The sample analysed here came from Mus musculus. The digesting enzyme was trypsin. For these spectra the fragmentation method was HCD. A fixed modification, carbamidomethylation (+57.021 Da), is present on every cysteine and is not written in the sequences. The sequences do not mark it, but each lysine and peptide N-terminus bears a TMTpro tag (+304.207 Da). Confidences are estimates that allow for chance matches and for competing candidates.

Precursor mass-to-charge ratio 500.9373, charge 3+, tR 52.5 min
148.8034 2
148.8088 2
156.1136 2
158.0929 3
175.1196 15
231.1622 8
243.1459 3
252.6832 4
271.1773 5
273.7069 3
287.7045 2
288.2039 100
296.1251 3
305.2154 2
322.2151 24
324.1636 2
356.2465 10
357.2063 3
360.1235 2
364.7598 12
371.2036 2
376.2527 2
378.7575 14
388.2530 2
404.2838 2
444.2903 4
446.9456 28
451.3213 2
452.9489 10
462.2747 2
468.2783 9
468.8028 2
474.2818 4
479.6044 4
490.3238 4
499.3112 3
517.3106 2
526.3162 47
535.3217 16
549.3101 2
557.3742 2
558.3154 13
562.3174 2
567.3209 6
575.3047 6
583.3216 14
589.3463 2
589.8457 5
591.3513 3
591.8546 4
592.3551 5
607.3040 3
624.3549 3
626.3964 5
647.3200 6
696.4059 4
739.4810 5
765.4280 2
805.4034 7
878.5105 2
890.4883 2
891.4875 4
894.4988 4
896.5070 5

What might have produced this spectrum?
* RLS[Phospho]LPM[Oxidation]DIR: 0.99

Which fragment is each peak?
175.1196 [y1+], 288.2039 [y2+], 647.3200 [y5+], 324.1636 [y5++], 231.1622 [b1++], 287.7045 [b2++], 371.2036 [b3++], 607.3040 [b7++], 158.0929 [y1-NH3+], 271.1773 [y2-NH3+], 583.3216 [y5-CH4SO+], 696.4059 [y6-CH4SO+], 557.3742 [b2-NH3+], 322.2151 [b3-H3PO4++], 378.7575 [b4-H3PO4++], 558.3154 [b7-H3PO4++], 468.2783 [precursor-H3PO4+++], 479.6044 [precursor-CH4SO+++], 360.1235 [internal PM[Oxidation]D], 305.2154 [whole tag]

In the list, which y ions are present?
y1, y2 and y5.

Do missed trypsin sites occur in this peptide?
Missed cleavages: 1; C-terminal to R1.